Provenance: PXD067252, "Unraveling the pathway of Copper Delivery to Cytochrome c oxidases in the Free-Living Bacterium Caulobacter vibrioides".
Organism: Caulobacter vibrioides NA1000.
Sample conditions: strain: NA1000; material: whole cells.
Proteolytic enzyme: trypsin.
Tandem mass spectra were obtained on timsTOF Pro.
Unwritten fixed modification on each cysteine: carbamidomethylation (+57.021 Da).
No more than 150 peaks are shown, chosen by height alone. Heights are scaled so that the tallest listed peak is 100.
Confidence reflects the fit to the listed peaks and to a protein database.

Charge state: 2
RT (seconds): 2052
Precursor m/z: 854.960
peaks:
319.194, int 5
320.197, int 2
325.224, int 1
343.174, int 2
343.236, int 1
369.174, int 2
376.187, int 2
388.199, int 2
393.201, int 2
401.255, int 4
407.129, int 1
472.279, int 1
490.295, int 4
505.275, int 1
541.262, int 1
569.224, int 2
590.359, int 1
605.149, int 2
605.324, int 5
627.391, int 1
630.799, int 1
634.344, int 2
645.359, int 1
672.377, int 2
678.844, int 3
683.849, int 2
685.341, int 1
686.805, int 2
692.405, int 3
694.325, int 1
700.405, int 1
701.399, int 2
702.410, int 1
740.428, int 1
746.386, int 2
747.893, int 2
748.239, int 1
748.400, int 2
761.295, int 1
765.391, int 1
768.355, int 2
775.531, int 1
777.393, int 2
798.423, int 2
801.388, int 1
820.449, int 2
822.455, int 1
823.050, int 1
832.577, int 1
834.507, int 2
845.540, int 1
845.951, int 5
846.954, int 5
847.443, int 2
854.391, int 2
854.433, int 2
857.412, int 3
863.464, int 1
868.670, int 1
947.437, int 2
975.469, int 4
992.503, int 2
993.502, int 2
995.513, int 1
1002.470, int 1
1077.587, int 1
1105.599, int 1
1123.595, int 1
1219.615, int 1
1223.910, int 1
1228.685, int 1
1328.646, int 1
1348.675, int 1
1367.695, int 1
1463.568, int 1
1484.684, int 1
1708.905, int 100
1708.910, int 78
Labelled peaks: y3 +TAK (319.194) | y6 +SAL (590.359) | y8 +ET (820.449) | y12 (1219.615) | y13^2+ +F (683.849) | y14^2+ +K (747.893) | y15^2+ +T (798.423) | b3 +LTK (343.236) | b4 +F (490.295) | b5 +D (605.324) | b14^2+ (746.386) | y13-18 (1348.675) | b3-18 (325.224) | b6-18 (700.405) | b6-17 (701.399) | b12-17^2+ (630.799) | precursor-18^2+ (845.951) | precursor (1708.910) | y3 isotope (320.197) | y14^2+ isotope (748.400)
Putative peptide: LTKFDLGNETSALTAK (prob. 90%)
PTMs: none
Intensity explained: 39%
Bonds covered: 9 of 15
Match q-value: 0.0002
Protein match: DNA topoisomerase 1 (topA, A0A0H3CA12)
Position in protein: 218-233
Neutral mass: 1707.905 Da
Residues whose order the peaks leave open: L6-N8, E9-T10, S11-L13, A15-K16